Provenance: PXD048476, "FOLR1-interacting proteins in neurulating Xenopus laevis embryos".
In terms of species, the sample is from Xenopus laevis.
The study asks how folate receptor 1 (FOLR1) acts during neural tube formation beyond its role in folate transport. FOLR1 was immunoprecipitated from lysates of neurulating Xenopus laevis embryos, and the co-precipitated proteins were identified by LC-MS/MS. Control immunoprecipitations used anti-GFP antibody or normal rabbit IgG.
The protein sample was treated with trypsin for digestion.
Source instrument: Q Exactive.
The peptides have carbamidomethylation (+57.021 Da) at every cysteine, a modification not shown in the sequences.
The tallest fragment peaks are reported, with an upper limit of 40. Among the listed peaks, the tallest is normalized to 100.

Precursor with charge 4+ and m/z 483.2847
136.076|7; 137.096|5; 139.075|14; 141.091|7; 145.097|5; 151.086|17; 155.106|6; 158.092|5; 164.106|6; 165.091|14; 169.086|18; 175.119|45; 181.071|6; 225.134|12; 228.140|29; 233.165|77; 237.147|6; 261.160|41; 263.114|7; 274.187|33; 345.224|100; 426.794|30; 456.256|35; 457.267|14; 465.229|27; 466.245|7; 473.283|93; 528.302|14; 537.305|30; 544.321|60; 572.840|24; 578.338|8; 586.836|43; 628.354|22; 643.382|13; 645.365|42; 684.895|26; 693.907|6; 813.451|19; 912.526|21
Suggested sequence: FLGDKKSPTVVITAQAVR
Match probability: 0.99
Elemental formula: C87H148N24O25
Matched intensity: 67%
Bonds covered: 9 of 17
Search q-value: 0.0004
Observed mass: 1929.110 Da
Order not shown by the fragments: F1-L2, G3-V10
Annotation:
y1	175.119
y2	274.187
y3	345.224
y4	473.283
y4++	237.147
y5	544.321
y6	645.365
b2	261.160
b10++	537.305
b11++	586.836
b12++	643.382
b13++	693.907
y1-NH3	158.092
y4-NH3	456.256
b10-H2O++	528.302
b13-H2O++	684.895
a2	233.165